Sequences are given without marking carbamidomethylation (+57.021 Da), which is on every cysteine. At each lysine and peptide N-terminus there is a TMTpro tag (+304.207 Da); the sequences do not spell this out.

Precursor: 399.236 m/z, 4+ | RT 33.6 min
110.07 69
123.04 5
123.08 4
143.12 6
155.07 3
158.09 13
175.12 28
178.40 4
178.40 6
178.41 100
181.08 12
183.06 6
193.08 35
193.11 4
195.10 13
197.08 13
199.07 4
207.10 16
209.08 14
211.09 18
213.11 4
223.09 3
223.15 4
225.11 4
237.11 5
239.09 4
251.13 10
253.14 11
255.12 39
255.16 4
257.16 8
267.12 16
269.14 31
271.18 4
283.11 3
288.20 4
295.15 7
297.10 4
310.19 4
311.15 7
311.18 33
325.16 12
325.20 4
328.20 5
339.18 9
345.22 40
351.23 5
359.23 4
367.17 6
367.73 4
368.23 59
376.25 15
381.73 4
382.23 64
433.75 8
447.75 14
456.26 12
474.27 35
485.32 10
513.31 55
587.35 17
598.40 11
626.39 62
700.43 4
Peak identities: 175.12 y1 | 288.20 y2 | 345.22 y3 | 474.27 y4 | 587.35 y5 | 700.43 y6 | 376.25 b1 | 513.31 b2 | 257.16 b2^2+ | 626.39 b3 | 382.23 b4^2+ | 255.16 b4^3+ | 447.75 b5^2+ | 158.09 y1-NH3 | 271.18 y2-NH3 | 328.20 y3-NH3 | 456.26 y4-H2O | 485.32 a2 | 598.40 a3 | 110.07 immonium H
Peptide call: AHIHMLLEGLR
Conf.: secure, 99%
Other contenders: nothing close
PTMs: only the fixed ones
Chemical formula: C65[13C]7H121N19[15N]2O17S
Theoretical neutral mass: 1592.9146 Da
Explained intensity: 45%
Bonds covered: 10 of 10
Protein: Protein UXT (UXT, Q9UBK9)
Residues: 133-143
Observed mass: 1592.915 Da
Order taken from the database: none

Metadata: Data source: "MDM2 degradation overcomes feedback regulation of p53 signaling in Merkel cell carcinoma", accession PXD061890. The biological source of the sample is Homo sapiens. Proteins were cut into peptides with trypsin. The mass spectrometer used was Orbitrap Fusion Lumos, with HCD as the fragmentation method.